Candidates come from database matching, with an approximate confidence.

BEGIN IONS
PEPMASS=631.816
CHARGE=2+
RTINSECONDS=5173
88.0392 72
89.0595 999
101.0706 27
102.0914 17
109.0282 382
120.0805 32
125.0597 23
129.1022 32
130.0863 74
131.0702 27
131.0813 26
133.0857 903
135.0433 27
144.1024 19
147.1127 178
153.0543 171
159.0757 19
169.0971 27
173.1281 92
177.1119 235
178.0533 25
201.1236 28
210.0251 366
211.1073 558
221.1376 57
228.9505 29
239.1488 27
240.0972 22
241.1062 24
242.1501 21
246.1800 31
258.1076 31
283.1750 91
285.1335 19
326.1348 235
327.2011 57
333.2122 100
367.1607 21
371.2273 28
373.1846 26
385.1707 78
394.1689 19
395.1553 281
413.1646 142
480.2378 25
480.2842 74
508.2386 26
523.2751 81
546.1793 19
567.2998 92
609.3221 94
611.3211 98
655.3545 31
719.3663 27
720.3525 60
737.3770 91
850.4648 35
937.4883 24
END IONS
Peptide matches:
1. LN(-nh3)DSLQEFSVK (prob. 75%)
Observed mass: 1261.617 Da
Annotated peaks:
mz,ion
88.0392,immonium D
101.0706,immonium Q
120.0805,immonium F
129.1022,y1-H2O
130.0863,y1-NH3
147.1127,y1
211.1073,b2
246.1800,y2
326.1348,b3
333.2122,y3
385.1707,a4
395.1553,b4-H2O
413.1646,b4
480.2842,y4
508.2386,b5-H2O
609.3221,y5
719.3663,y6-H2O
720.3525,y6-NH3
737.3770,y6
850.4648,y7
937.4883,y8

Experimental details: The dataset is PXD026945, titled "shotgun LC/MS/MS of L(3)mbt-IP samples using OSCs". The origin of the sample is Drosophila melanogaster. Anti-L(3)mbt immunoprecipitation from nuclear extracts with cross-linked beads, TCA/acetone precipitation, PTS-buffer tryptic digestion, C18 desalting; nanoLC C18 (150 min gradient), Q Exactive Plus positive mode, top-10 DDA HCD. Experimental condition: strain: ovarian somatic cells (OSC); material: nuclear extract; medium: Shields and Sang M3 insect medium with fly extract and FBS; extract: anti-L(3)mbt immunoprecipitate. The protease used was trypsin. Spectra were acquired by HCD fragmentation; the instrument was Q Exactive Plus.